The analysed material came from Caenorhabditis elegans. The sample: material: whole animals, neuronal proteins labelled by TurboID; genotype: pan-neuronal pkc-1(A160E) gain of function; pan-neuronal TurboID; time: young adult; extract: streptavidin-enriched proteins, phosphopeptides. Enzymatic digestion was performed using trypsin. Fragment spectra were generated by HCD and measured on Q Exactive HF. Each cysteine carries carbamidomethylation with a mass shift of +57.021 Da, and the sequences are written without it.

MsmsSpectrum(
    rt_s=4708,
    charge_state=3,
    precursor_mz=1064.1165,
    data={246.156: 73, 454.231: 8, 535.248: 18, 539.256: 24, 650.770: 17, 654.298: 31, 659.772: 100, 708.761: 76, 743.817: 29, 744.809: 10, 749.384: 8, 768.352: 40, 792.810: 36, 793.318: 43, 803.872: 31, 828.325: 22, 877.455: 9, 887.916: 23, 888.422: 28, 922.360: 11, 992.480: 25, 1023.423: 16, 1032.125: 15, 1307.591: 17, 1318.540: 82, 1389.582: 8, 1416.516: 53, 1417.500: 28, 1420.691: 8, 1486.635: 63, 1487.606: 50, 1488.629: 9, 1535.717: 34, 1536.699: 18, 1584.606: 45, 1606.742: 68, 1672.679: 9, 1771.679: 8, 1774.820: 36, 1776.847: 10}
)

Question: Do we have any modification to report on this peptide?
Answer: Yes, the following: phosphorylation on S20.

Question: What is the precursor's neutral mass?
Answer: By the relation M = (m/z − 1.00728) × 3, M is 3189.328 Da.

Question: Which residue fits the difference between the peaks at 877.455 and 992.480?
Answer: A residue mass of 115.027, that of aspartate (D), matches the observed gap of 115.025.

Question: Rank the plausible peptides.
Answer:
1. HKDGTPIQDGEEIDAPAPES(ph)TEEESSDAR | 0.98

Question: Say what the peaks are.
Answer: y2 (246.156) | y5 (535.248) | y9 (1023.423) | y12 (1416.516) | y12^2 (708.761) | y14 (1584.606) | y14^2 (792.810) | y15^2 (828.325) | b5 (539.256) | b7 (749.384) | b8 (877.455) | b9 (992.480) | b12 (1307.591) | b12^2 (654.298) | b14 (1535.717) | b14^2 (768.352) | b15 (1606.742) | b15^2 (803.872) | b17 (1774.820) | b17^2 (887.916) | y12-H3PO4 (1318.540) | y12-H3PO4^2 (659.772) | y13-H3PO4 (1389.582) | y14-H3PO4 (1486.635) | y14-H3PO4^2 (743.817) | y16-H3PO4 (1672.679) | PIQD internal (454.231) | y14^2 isotope (793.318) | b17^2 isotope (888.422)

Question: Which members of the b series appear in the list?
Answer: b5, b7, b8, b9, b12, b14, b15 and b17.